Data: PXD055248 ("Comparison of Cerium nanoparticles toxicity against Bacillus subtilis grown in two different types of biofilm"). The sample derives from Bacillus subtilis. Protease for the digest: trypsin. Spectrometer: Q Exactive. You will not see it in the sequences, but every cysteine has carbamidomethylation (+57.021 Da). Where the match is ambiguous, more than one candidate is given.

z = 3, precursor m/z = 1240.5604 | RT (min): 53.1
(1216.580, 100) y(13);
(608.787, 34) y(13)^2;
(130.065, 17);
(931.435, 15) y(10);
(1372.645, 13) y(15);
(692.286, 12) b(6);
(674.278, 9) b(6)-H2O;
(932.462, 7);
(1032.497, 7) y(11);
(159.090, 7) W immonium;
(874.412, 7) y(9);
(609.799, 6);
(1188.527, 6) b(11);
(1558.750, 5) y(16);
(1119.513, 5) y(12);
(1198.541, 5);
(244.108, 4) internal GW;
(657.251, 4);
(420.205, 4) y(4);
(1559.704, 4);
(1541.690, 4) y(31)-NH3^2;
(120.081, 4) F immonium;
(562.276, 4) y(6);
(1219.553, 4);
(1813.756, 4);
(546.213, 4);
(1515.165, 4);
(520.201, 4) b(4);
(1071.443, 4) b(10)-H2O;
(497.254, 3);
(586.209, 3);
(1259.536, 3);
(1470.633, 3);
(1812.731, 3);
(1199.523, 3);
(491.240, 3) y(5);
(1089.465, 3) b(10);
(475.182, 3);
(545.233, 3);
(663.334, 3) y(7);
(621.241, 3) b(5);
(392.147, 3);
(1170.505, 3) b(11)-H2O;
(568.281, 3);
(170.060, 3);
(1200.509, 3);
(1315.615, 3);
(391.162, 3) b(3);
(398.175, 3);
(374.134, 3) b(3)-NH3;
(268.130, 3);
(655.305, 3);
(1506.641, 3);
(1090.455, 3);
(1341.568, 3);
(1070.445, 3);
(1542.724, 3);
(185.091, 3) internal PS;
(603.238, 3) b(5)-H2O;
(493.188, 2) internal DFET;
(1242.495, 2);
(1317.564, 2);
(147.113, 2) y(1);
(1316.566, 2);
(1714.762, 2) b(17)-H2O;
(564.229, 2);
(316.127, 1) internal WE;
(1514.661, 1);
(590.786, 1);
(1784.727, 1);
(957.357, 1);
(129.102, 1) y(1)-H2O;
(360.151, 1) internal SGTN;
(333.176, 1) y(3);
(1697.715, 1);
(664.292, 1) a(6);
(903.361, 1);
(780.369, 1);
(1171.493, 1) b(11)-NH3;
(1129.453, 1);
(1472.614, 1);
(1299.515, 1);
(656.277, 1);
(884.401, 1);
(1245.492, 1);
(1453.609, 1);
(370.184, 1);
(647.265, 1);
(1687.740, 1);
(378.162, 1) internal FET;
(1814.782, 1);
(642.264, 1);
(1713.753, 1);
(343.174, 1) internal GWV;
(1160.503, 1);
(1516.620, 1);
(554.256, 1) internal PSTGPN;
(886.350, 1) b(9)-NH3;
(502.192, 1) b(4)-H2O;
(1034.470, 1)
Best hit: QDFETAPGGWVASGTNNNWEWGVPSTGPNTAASGEK
Confidence: secure
Modifications: none
Theoretical neutral mass: 3718.6560 Da
Intensity explained: 65%
Bond coverage: 19 of 35
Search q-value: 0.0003
Organism: Bacillus subtilis
Observed mass: 3718.659 Da